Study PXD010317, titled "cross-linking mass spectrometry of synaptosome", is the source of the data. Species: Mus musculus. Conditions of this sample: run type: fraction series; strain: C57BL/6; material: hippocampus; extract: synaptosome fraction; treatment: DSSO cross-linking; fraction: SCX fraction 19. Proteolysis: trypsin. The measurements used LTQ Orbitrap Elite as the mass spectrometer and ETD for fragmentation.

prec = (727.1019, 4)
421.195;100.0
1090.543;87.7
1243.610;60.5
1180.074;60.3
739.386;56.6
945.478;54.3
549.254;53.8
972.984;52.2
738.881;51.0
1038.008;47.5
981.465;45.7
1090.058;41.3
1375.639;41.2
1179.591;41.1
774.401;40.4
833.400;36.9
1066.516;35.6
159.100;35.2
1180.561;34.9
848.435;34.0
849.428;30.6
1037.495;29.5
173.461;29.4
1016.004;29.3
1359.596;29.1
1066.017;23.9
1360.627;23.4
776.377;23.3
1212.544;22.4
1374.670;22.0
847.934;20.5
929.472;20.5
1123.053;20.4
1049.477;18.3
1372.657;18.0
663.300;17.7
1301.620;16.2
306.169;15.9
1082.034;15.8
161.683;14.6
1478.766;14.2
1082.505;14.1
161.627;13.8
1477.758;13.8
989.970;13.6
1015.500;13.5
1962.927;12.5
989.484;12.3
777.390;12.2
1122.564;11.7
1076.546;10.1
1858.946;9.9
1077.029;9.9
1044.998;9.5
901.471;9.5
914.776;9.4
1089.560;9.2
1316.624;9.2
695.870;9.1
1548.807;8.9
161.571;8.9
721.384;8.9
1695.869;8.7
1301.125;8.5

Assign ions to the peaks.
159.100 z1, 306.169 z2, 421.195 z3, 549.254 z4, 663.300 z5, 776.377 z6, 833.400 z7, 1049.477 z9, 1212.544 z10, 1359.596 z11, 981.465 z17²⁺, 914.776 z24³⁺, 721.384 c6, 945.478 c8, 1179.591 c10, 738.881 c13²⁺, 774.401 c14²⁺, 847.934 c15²⁺, 929.472 c16²⁺, 972.984 c17²⁺, 1037.495 c18²⁺, 1066.017 c19²⁺, 1122.564 c20²⁺, 1243.610 c22²⁺, 1301.125 c23²⁺, 1374.670 c24²⁺, 777.390 z6+H, 1962.927 z17+H, 739.386 c13²⁺ iso1, 848.435 c15²⁺ iso1, 1066.516 c19²⁺ iso1, 1301.620 c23²⁺ iso1

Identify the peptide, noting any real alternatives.
1) FISEQVSHHPPISAFYSEGLNQDFR (very strong, 99%)

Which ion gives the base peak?
m/z 421.195 corresponds to z3, i.e. the last 3 residues (DFR), charge 1+.

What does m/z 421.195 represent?
m/z 421.195, ion z3, the last 3 residues (DFR), charge 1+.

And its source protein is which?
Oxysterol-binding protein-related protein 2 (Osbpl2, Q8BX94), residues 171 to 195.

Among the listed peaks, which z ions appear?
z1, z2, z3, z4, z5, z6, z7, z9, z10, z11, z17 and z24.